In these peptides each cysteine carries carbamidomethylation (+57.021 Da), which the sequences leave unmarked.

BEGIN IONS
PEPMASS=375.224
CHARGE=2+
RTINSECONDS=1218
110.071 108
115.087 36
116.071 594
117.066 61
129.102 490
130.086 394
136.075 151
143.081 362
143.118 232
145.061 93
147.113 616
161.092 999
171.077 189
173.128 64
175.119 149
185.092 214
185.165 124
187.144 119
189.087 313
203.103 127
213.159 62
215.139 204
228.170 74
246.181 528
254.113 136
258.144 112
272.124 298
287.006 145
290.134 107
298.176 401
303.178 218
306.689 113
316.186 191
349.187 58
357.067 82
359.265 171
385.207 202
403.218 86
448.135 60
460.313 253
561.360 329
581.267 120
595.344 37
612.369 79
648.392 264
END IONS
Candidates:
- TSTTLVK | 99%
Modified residues: none; Elemental formula: C32H60N8O12; Calculated monoisotopic mass: 748.4331 Da; Cleavages seen: 6 of 6; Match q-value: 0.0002; Order taken from the database: none
Fragment ions: a2 161.092, y1 147.113, y2 246.181, y1-H2O 129.102, y1-NH3 130.086, y5 561.360, b2 189.087, b3-H2O 272.124, y6 648.392, y4 460.313, TT-H2O internal 185.092, TL internal 215.139, y6-NH3 2+ 316.186, b2-H2O 171.077, y3 359.265, TT internal 203.103, LV-CO internal 185.165, TL-CO internal 187.144, b3 290.134, STTL internal 403.218, y2-H2O 228.170, LV internal 213.159

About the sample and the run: The sample analysed here came from Synechococcus elongatus PCC 7942 = FACHB-805. The sample: strain: PCC 7942; material: isolated thylakoid membranes; genotype: wild type; medium: BG11; treatment: growth light (40 µmol photons m-2 s-1); time: 14 days. The proteins had been digested by trypsin. Which instrument? Q Exactive.